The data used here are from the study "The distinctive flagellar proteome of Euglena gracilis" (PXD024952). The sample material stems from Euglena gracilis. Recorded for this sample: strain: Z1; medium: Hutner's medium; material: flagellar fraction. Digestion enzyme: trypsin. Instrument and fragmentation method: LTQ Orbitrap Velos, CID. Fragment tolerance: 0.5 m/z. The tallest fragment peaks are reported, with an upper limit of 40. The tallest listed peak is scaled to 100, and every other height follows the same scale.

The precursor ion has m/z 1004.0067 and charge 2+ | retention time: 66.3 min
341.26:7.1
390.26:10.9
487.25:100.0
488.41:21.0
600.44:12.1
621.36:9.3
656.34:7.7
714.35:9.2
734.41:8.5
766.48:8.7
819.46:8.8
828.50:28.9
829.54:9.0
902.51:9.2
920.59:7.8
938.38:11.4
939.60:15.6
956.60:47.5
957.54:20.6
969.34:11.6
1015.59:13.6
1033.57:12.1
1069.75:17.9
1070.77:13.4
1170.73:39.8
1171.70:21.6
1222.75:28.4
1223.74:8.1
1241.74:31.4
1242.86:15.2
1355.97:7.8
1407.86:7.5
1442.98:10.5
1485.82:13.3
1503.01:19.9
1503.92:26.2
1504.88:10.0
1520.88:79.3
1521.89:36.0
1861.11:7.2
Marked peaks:
ion	m/z
y3+ +GE[Carbamidomethyl]K	390.26
y4+ +P	487.25
y5+ +L	600.44
y6+ +N	714.35
y7+ +N	828.50
y8+ +Q	956.60
y9+ +L	1069.75
y10+ +T	1170.73
y11+ +A	1241.74
y11++	621.36
b7+	766.48
b13+	1407.86
b14+ +L	1520.88
b17+ +PGE[Carbamidomethyl]	1861.11
y8-NH3+	939.60
b8-H2O+	819.46
b9-H2O+	920.59
b10-H2O+	1033.57
b14-NH3+	1503.92
y4+ M+1	488.41
y7+ M+1	829.54
y8+ M+1	957.54
y9+ M+1	1070.77
y10+ M+1	1171.70
y11+ M+1	1242.86
b14-NH3+ M+1	1504.88
b14+ M+1	1521.89
Ranked matches:
1. SSIYDSLATLQNNLPGE[Carbamidomethyl]K | 70%
Observed mass: 2005.999 Da